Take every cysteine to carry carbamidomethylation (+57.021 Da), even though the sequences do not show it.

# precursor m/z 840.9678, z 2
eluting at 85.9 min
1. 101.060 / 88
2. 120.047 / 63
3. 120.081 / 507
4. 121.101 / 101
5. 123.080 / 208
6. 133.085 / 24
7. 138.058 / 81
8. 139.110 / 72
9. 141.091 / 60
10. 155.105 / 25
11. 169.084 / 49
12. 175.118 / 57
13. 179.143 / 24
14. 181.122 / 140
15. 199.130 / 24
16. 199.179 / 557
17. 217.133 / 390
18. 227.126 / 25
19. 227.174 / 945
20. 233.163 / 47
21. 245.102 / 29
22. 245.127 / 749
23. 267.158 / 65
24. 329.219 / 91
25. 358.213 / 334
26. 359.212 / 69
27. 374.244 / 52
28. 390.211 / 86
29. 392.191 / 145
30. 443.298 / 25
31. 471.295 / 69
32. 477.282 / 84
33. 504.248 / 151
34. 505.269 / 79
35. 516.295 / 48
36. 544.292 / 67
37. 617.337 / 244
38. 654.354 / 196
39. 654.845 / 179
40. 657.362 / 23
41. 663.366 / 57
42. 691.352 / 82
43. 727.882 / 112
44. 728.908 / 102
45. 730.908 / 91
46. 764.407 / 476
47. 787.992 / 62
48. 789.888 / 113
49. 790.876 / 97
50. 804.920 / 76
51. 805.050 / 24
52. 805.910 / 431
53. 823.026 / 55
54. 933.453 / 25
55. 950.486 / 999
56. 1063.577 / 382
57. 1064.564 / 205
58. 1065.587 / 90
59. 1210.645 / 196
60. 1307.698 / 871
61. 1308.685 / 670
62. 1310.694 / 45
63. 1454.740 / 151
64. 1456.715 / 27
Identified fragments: 175.118: y1; 390.211: y4; 504.248: y5; 617.337: y6; 764.407: y7; 950.486: y8; 1063.577: y9; 1210.645: y10; 1307.698: y11; 654.354: y11²⁺; 1454.740: y12; 727.882: y12²⁺; 227.174: b2; 374.244: b3; 471.295: b4; 933.453: y8-NH3; 199.179: a2; 217.133: FP-CO internal; 245.127: FP internal; 358.213: LFP internal; 544.292: PFIW internal; 120.081: imm F
Shortlist:
1. ILFPFIWFLNGSAR: confident
Modifications: none | Mass error: +1.3 ppm | Cleavages seen: 10 of 13 | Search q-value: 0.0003 | From protein: UPF0053 protein YrkA (yrkA, P54428) | Residues: 148-161 | Species: Bacillus subtilis | Observed mass: 1679.921 Da

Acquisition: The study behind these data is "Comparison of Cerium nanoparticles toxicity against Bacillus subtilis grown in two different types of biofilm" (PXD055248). Taxon: Bacillus subtilis. The sample: strain: NCIB3610. Cleaved with trypsin. Recorded on Q Exactive.